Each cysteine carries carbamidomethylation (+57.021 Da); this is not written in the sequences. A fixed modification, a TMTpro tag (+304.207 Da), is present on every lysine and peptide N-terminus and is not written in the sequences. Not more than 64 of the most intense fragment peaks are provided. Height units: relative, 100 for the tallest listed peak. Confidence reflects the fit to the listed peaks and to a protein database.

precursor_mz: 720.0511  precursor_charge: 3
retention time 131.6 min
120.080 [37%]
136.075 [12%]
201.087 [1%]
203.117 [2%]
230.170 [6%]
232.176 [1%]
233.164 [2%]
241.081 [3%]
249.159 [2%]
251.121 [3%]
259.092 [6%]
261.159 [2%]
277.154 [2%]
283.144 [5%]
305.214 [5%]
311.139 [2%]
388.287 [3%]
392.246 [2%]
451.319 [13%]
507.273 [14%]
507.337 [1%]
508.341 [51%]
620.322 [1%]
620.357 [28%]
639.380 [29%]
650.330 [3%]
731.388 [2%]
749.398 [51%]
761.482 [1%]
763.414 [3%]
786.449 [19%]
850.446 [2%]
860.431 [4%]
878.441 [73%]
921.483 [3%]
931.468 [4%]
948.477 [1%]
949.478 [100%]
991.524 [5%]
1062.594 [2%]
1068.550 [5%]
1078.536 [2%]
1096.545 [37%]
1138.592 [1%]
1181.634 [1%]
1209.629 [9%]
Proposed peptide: SDLEEAFLYFMGK
ID confidence: 0.99
Close rivals: none found
Modifications: only the fixed ones; Chemical formula: C88[13C]14H154N16[15N]4O28S; Calculated monoisotopic mass: 2157.1313 Da; Error: +0.1 ppm; Matched intensity: 94%; Bond coverage: 12 of 12; Order not shown by the fragments: none
Peak labels: imm F at 120.080 | imm Y at 136.075 | int EA at 201.087 | int FL-CO at 233.164 | int EE-H2O at 241.081 | int LY-CO at 249.159 | int EE at 259.092 | int FL at 261.159 | int LY at 277.154 | int YF-CO at 283.144 | whole tag at 305.214 | int YF at 311.139 | b1 at 392.246 | y1 at 451.319 | b2 at 507.273 | y2 at 508.341 | b3 at 620.357 | y3 at 639.380 | b4-H2O at 731.388 | b4 at 749.398 | y4 at 786.449 | a5 at 850.446 | b5-H2O at 860.431 | b5 at 878.441 | a6 at 921.483 | b6-H2O at 931.468 | b6 at 949.478 | y6 at 1062.594 | a7 at 1068.550 | b7-H2O at 1078.536 | b7 at 1096.545 | a8 at 1181.634 | b8 at 1209.629

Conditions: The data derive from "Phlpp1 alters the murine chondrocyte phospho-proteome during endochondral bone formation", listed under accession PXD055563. Sampled organism(s): Mus musculus. Experimental condition: material: chondrocytes; extract: total protein (unenriched); fraction: 01. Proteolysis was carried out with trypsin. MS/MS acquired on Orbitrap Fusion Lumos.